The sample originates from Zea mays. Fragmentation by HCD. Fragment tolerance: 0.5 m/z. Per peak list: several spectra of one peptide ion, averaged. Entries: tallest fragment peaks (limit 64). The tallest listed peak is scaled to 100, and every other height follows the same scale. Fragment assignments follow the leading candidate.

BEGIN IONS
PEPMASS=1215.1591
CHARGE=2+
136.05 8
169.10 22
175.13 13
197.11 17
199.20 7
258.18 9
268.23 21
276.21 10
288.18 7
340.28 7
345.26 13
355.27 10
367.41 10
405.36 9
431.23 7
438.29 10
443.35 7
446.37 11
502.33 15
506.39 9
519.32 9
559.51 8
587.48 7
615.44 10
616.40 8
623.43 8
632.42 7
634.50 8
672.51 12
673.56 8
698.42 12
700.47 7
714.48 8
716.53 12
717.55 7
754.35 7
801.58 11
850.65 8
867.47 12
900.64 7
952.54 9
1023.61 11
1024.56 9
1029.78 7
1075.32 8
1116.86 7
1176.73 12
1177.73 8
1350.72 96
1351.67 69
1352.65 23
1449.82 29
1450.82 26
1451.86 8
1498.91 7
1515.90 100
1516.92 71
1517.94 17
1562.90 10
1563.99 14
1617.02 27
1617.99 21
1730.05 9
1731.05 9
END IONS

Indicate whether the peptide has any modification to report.
Yes (oxidation on M7).

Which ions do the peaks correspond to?
- y1, 175.13
- y2, 288.18
- y3, 345.26
- y4, 446.37
- y5, 559.51
- y6, 672.51
- y7, 801.58
- y8, 900.64
- y9, 1029.78
- y10, 1176.73
- y13, 1515.90
- y14, 1617.02
- y15, 1730.05
- b2, 199.20
- b7, 700.47
- y13-NH3, 1498.91
- a3, 268.23
- a4, 367.41
- a5, 438.29
- y10 iso1, 1177.73
- y13 iso1, 1516.92
- y14 iso1, 1617.99
- y15 iso1, 1731.05

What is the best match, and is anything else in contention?
1) VVPVASM[+15.9949]LTPNQFEVELLTGLR (99%)

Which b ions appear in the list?
b2 and b7.

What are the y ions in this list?
y1, y2, y3, y4, y5, y6, y7, y8, y9, y10, y13, y14 and y15.